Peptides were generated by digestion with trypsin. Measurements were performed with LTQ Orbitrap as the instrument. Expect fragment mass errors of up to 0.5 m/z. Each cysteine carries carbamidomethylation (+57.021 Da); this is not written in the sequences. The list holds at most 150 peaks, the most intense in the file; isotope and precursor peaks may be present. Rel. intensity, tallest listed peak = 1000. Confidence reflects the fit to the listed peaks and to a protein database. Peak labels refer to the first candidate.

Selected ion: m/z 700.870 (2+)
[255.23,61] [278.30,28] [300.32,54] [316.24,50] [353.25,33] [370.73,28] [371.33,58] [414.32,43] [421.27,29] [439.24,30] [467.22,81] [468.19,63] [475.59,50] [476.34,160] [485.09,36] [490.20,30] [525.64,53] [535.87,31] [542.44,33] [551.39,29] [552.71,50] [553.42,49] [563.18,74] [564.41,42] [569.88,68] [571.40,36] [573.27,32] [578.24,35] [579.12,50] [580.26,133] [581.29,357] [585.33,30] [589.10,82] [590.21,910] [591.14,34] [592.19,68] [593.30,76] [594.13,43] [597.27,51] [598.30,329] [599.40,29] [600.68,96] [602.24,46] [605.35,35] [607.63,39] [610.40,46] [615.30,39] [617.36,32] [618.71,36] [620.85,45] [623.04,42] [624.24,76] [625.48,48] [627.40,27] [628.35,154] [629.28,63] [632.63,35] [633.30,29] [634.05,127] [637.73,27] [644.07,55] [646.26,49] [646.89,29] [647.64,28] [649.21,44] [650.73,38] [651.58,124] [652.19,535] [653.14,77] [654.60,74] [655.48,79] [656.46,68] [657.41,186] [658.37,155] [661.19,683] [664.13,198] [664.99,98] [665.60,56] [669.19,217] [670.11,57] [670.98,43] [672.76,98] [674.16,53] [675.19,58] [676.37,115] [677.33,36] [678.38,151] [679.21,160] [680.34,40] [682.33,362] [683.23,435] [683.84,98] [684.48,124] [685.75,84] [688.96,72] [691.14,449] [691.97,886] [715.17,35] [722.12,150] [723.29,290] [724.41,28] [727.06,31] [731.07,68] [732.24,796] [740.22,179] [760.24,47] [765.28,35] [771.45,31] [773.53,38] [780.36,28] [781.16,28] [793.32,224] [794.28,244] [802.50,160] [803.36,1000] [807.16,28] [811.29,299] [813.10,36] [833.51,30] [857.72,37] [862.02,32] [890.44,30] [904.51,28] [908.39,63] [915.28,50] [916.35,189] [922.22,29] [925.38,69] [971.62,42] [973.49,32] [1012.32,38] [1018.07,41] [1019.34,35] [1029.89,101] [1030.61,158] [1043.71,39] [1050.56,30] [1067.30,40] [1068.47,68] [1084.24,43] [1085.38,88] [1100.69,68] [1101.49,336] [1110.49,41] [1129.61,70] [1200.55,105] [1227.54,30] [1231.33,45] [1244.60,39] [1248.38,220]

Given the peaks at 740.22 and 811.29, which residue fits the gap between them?
Spacing 71.07 -> alanine (A), residue mass 71.04.

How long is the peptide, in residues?
13 residues.

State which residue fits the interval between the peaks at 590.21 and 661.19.
Gap 70.98: alanine (A), residue mass 71.04.

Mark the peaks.
y2	316.24
y3	476.34
y4	590.21
y5	661.19
y6	732.24
y7	803.36
y8	916.35
y9	1030.61
y10	1101.49
y11	1200.55
y11++	600.68
y12++	657.41
b5	485.09
b6	598.30
b7	669.19
b8	740.22
b9	811.29
b10	925.38
b11	1085.38
b12	1248.38
b5-H2O	467.22
b6-H2O	580.26
b8-NH3	723.29
b9-H2O	793.32
b9-NH3	794.28
b10-NH3	908.39
prec-H2O++	691.97
y4 M+1	591.14
b6 M+1	599.40
b7 M+1	670.11
b8-NH3 M+1	724.41

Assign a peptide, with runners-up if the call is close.
SLVANLAAANCYK[Label:13C(6)]
Confidence: 99%

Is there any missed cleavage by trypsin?
No.

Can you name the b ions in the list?
b5, b6, b7, b8, b9, b10, b11 and b12.